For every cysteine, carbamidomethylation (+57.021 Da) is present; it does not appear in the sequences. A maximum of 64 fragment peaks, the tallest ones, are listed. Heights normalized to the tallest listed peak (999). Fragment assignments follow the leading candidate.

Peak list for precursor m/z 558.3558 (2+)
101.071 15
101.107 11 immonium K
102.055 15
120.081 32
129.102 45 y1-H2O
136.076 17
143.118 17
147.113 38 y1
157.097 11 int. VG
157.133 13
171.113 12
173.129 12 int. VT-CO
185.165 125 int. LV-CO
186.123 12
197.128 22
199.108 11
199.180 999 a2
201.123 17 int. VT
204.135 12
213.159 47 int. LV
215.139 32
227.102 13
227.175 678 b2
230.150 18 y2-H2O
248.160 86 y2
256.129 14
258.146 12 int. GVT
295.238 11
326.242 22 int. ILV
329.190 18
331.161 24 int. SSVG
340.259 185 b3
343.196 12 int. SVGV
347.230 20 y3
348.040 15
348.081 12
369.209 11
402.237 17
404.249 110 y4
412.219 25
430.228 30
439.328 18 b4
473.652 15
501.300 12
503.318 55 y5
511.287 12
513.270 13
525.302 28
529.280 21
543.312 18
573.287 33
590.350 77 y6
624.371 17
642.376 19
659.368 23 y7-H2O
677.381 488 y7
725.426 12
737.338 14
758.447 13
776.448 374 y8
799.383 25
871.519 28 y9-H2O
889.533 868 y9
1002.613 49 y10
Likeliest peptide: IILVSSVGVTK
Posterior probability: 0.99
Next best: none
Modifications: none
Calculated monoisotopic mass: 1114.6962 Da
Explained intensity: 88%
Bond coverage: 10 of 10

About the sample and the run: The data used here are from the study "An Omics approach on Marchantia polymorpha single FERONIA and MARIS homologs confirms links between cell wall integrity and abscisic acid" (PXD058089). The sample was obtained from Marchantia polymorpha. Recorded for this sample: run type: fraction series; material: thallus with rhizoids; pooled conditions: Tak-1, Tak-2, Mpfer-1, Mpmri-1; extract: strong cation exchange fractionation; fraction: SCX fraction 5. The protease here was trypsin. Instrument and fragmentation method: Q Exactive Plus, HCD.